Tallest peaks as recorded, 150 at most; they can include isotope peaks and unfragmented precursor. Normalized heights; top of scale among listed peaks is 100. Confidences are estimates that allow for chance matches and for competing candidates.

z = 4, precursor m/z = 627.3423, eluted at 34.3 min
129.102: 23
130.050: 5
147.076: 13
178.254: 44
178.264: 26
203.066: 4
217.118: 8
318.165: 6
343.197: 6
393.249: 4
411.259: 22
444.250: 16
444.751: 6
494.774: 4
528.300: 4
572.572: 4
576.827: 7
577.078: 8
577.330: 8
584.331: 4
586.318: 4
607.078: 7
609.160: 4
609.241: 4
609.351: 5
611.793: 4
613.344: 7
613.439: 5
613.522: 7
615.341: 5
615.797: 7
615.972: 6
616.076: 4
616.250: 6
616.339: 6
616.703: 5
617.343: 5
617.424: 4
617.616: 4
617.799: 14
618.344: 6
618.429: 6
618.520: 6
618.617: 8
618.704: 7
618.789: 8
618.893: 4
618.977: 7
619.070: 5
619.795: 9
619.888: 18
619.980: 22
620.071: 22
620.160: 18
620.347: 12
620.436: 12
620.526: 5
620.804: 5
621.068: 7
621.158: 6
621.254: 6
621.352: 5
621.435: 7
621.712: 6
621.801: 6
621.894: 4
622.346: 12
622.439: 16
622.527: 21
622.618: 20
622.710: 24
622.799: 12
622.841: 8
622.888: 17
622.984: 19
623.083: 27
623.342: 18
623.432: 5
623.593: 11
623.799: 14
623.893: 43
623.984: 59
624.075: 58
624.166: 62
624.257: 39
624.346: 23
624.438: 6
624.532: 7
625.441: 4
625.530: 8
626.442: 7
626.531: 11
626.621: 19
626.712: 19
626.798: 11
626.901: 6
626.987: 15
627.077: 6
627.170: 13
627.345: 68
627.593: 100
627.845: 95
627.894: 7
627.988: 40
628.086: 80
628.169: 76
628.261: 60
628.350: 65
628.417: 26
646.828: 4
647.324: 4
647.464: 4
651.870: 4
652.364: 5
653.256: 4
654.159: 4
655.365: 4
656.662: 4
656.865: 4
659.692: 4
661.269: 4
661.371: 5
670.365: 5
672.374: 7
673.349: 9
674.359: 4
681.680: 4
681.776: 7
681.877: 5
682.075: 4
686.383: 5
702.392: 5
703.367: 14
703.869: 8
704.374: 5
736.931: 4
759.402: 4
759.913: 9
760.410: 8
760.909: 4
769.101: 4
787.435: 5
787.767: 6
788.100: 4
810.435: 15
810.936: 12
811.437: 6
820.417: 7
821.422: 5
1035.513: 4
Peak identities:
- y1, 147.08
- y3, 343.20
- y5, 586.32
- y6, 673.35
- y7, 820.42
- y9, 1035.51
- y11^2, 646.83
- y12^2, 703.37
- y13^2, 759.91
- y14^2, 810.44
- y18^3, 659.69
- y19^3, 702.39
- y21^4, 576.83
- b2, 203.07
- b7, 672.37
- b8, 759.40
- b9^2, 444.25
- b10^2, 494.77
- b22^3, 787.44
- y1-NH3, 130.05
- precursor-NH3^4, 623.08
- precursor^4, 627.35
- b9^2 isotope, 444.75
- y21^4 isotope, 577.08
- y21^4 2nd isotope, 577.33
- precursor^4 isotope, 627.59
- precursor^4 2nd isotope, 627.85
- y11^2 isotope, 647.32
- y6 isotope, 674.36
- y12^2 isotope, 703.87
- y12^2 2nd isotope, 704.37
- y13^2 isotope, 760.41
- y13^2 2nd isotope, 760.91
- b22^3 isotope, 787.77
- b22^3 2nd isotope, 788.10
- y14^2 isotope, 810.94
- y14^2 2nd isotope, 811.44
- y7 isotope, 821.42
Top hit: SDAKKAASKTLLEKSQFSDKPVQ (prob. 90%)
Mods: none; Calculated monoisotopic mass: 2505.3439 Da; Backbone bonds with an ion: 15 of 22; From protein: Chitinase domain-containing protein 1 (CHID1, Q9BWS9); Organism: Homo sapiens; Measured neutral mass: 2505.340 Da; Residues whose order the peaks leave open: S1-D2, A3-K4, E13-K14, S15-Q16, D19-K20, P21-V22

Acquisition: The sample originates from Homo sapiens. Conditions of this sample: material: brain tumor tissue; clinical group: medulloblastoma; extract: HLA class II immunoprecipitation (Tü39 and L243). Measurement was carried out with no protease digestion. Acquisition: HCD on Orbitrap Fusion Lumos.